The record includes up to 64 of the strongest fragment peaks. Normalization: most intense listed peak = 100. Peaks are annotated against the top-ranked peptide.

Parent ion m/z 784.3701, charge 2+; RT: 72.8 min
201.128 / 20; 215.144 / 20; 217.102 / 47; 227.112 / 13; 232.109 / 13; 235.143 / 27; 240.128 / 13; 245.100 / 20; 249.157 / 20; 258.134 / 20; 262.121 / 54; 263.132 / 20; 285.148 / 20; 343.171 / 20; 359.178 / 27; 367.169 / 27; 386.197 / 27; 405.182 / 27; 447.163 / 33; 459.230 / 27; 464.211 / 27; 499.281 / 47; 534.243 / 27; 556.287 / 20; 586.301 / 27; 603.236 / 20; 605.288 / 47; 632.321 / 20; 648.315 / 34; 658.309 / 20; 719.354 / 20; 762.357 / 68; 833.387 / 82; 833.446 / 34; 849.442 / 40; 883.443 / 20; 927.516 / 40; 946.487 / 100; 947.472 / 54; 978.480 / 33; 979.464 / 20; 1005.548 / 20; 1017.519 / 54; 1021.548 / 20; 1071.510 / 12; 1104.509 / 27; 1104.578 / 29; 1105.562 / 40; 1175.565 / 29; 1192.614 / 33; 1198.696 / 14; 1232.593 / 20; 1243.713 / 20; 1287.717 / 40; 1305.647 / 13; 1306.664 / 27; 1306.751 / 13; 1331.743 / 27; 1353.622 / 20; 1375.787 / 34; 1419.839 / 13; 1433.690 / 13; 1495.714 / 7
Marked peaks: 262.121 [b2], 447.163 [b4-17], 648.315 [y5], 762.357 [y6], 833.387 [y7], 946.487 [y8], 1017.519 [y9], 1175.565 [y11]
Putative peptide: FNMASALANAIC[+57.0215]ER (very strong)
Formula: C65H106N20O21S2
Monoisotopic mass: 1566.7283 Da
Error: -1.7 ppm
Explained intensity: 25%
Backbone bonds with an ion: 7 of 13
Measured neutral mass: 1566.726 Da
Order not fixed by the main ion series: F1-N2, A4-S5, A10-R14

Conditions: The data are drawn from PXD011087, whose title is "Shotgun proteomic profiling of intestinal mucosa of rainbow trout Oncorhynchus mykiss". The sample was prepared from Oncorhynchus mykiss. Sample conditions: material: posterior intestinal mucosa; treatment: mock exposure (sterile tryptic soya broth); time: 3 days post exposure; extract: FASP tryptic digest. Protease for the digest: trypsin. These spectra were measured on TripleTOF 5600.